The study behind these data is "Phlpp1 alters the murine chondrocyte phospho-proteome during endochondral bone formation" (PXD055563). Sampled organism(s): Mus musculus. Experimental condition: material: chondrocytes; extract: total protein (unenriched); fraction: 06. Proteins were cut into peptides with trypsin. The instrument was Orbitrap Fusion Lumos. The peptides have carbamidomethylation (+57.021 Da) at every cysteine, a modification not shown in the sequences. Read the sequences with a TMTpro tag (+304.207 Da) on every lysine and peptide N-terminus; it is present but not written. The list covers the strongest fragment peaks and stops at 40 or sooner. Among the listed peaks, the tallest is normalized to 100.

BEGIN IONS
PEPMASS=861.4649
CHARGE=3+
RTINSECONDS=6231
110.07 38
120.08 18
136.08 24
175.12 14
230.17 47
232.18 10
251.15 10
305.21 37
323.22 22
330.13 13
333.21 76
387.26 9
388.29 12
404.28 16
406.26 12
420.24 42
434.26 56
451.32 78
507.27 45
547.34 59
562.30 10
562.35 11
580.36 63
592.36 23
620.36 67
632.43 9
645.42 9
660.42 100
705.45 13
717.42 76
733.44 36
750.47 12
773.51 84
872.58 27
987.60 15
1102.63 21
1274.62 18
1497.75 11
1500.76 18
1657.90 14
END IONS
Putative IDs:
1) EIILVDDASVDDYLHEK, near certain, 99%
Formula: C103[13C]14H186N22[15N]4O38
Monoisotopic mass: 2581.3772 Da
Share of listed intensity explained: 57%
Bonds covered: 10 of 16
Protein: Polypeptide N-acetylgalactosaminyltransferase 3 (Galnt3, P70419)
Annotated peaks: y1 451.32, y2 580.36, y3 717.42, b1 434.26, b2 547.34, b3 660.42, b4 773.51, b5 872.58, b6 987.60, b7 1102.63, y2-H2O 562.35, a1 406.26, a3 632.43, int LH 251.15, int VDD 330.13, Imm-H 110.07, Imm-Y 136.08, cleaved tag 305.21